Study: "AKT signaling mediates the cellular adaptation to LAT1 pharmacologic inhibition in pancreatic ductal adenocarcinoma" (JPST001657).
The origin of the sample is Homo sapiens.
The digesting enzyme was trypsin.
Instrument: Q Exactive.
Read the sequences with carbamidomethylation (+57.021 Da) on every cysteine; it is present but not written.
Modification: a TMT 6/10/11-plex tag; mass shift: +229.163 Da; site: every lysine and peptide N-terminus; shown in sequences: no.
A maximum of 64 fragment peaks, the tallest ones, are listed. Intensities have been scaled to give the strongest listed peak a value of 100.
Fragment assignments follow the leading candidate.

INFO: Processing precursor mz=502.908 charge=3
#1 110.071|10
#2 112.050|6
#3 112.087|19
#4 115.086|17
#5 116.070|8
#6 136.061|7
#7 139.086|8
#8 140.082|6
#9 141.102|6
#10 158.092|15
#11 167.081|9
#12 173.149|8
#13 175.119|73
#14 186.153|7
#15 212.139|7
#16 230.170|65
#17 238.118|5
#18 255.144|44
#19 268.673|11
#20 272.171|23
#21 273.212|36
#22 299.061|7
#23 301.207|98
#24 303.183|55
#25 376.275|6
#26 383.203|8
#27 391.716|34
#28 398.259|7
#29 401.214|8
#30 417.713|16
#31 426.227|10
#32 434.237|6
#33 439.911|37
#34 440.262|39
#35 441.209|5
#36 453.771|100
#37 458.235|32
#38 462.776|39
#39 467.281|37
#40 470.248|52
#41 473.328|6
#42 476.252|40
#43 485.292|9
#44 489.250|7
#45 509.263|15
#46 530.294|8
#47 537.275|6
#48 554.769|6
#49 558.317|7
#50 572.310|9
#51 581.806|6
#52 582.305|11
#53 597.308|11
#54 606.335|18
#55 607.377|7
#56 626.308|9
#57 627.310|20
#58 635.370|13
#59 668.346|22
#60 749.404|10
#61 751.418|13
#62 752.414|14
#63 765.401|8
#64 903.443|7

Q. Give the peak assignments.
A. Imm-R-NH3 at 112.087; y_1-NH3 at 158.092; y_1 at 175.119; tag ion at 230.170; a_1 at 273.212; b_1 at 301.207; y_3-H2O at 383.203; y_7++ at 391.716; b_2 at 398.259; y_3 at 401.214; y_8-H3PO4++ at 426.227; y_4-NH3 at 441.209; y_4 at 458.235; p-H3PO4+++ at 470.248; b_7-H3PO4++ at 476.252; a_3 at 530.294; y_10-H3PO4++ at 554.769; y_5-NH3 at 597.308; b_4-H3PO4 at 627.310; y_6-NH3 at 668.346; y_7-NH3 at 765.401

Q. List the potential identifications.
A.
#1 APCS[Phospho]PARGPER [near certain]

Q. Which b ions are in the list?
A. b1 and b2.

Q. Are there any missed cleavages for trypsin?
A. Cleavage did not occur after R7; the total is 1.